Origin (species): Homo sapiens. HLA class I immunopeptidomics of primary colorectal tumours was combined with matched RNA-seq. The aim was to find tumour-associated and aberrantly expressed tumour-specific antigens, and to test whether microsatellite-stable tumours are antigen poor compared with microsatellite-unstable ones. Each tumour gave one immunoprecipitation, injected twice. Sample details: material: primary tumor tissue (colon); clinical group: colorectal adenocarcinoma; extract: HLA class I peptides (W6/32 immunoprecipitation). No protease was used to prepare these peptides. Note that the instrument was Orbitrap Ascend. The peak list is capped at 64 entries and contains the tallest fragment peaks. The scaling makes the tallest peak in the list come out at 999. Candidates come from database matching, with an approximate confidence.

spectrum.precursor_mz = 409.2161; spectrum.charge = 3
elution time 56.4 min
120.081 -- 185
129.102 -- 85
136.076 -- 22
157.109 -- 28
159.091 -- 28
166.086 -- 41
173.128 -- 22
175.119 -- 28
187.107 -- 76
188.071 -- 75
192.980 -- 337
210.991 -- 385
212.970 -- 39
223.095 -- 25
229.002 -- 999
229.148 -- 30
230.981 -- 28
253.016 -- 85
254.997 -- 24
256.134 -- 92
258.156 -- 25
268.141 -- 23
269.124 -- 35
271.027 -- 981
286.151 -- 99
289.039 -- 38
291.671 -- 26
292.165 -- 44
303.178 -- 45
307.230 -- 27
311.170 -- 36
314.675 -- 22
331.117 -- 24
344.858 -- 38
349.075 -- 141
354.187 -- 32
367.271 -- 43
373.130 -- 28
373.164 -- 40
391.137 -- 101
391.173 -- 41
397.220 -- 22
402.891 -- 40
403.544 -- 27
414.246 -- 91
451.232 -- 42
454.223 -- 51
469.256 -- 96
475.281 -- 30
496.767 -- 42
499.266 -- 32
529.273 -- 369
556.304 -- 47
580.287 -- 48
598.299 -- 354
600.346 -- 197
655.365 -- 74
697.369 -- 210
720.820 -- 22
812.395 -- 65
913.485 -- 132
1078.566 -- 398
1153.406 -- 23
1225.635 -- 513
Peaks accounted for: 166.086 y(1) +F, 469.256 y(3) +RF, 598.299 y(4) +E, 697.369 y(5) +V, 812.395 y(6) +D, 286.151 b(2) +RE, 414.246 b(3) +K, 529.273 b(4) +D, 314.675 b(5)^2+ +V, 913.485 b(7) +ER, 580.287 y(4)-H2O, 268.141 b(2)-H2O, 269.124 b(2)-NH3, 397.220 b(3)-NH3, 256.134 b(4)-H2O^2+, 258.156 a(2), 403.544 parent-NH3^3+, 1225.635 parent, 120.081 imm(F)
Peptide call: REKDVERFF, confident, 99%
Formula: C55H84N16O16; Theoretical neutral mass: 1224.6251 Da; Precursor error: +1.1 ppm; Bond coverage: 7 of 8; Protein: Serine/arginine-rich splicing factor 5 (SRSF5, Q13243); Location: 16-24; Residues the ladder does not order: R1-E2